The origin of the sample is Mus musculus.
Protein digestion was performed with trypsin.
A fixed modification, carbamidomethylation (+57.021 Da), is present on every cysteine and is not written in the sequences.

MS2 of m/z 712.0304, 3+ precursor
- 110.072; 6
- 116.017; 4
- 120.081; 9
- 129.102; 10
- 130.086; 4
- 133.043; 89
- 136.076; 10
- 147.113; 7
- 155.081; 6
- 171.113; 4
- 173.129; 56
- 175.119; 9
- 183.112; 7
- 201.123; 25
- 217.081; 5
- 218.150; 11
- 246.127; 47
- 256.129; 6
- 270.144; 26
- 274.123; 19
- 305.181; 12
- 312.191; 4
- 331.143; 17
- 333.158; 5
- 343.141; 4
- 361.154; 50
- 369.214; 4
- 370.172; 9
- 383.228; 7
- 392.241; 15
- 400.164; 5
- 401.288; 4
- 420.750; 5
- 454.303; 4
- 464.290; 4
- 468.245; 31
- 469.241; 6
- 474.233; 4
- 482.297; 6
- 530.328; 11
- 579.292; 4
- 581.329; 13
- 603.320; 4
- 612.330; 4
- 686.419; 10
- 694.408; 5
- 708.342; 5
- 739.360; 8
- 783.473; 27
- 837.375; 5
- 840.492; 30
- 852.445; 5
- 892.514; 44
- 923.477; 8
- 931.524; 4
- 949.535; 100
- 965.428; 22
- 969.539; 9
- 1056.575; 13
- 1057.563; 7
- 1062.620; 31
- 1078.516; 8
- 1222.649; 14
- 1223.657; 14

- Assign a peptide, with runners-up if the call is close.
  {"GVGDHLEEGALSEGPGVELLR": "99%"}

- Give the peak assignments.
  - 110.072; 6 immonium H
- 116.017; 4 ?
- 120.081; 9 ?
- 129.102; 10 a(2)
- 130.086; 4 ?
- 133.043; 89 ?
- 136.076; 10 ?
- 147.113; 7 ?
- 155.081; 6 ?
- 171.113; 4 ?
- 173.129; 56 ?
- 175.119; 9 y(1)
- 183.112; 7 ?
- 201.123; 25 ?
- 217.081; 5 ?
- 218.150; 11 ?
- 246.127; 47 ?
- 256.129; 6 ?
- 270.144; 26 ?
- 274.123; 19 ?
- 305.181; 12 ?
- 312.191; 4 ?
- 331.143; 17 ?
- 333.158; 5 ?
- 343.141; 4 ?
- 361.154; 50 ?
- 369.214; 4 ?
- 370.172; 9 ?
- 383.228; 7 ?
- 392.241; 15 y(7)^2
- 400.164; 5 ?
- 401.288; 4 y(3)
- 420.750; 5 y(8)^2
- 454.303; 4 ?
- 464.290; 4 ?
- 468.245; 31 ?
- 469.241; 6 ?
- 474.233; 4 ?
- 482.297; 6 ?
- 530.328; 11 y(4)
- 579.292; 4 b(6)
- 581.329; 13 ?
- 603.320; 4 ?
- 612.330; 4 y(12)-17^2
- 686.419; 10 y(6)
- 694.408; 5 ?
- 708.342; 5 b(7)
- 739.360; 8 ?
- 783.473; 27 y(7)
- 837.375; 5 b(8)
- 840.492; 30 y(8)
- 852.445; 5 ?
- 892.514; 44 ?
- 923.477; 8 ?
- 931.524; 4 ?
- 949.535; 100 ?
- 965.428; 22 b(10)
- 969.539; 9 y(9)
- 1056.575; 13 y(10)
- 1057.563; 7 ?
- 1062.620; 31 ?
- 1078.516; 8 b(11)
- 1222.649; 14 ?
- 1223.657; 14 y(12)-17
Probably co-isolated: SLCLGPTLIYSAK/2 at m/z 711.89, with y(1) 147.113, b(2) 201.123, y(2) 218.150, y(3) 305.181, b(3) 361.154, y(4) 468.245, y(5) 581.329, y(8) 892.514, y(9) 949.535, y(10) 1062.620, y(11) 1222.649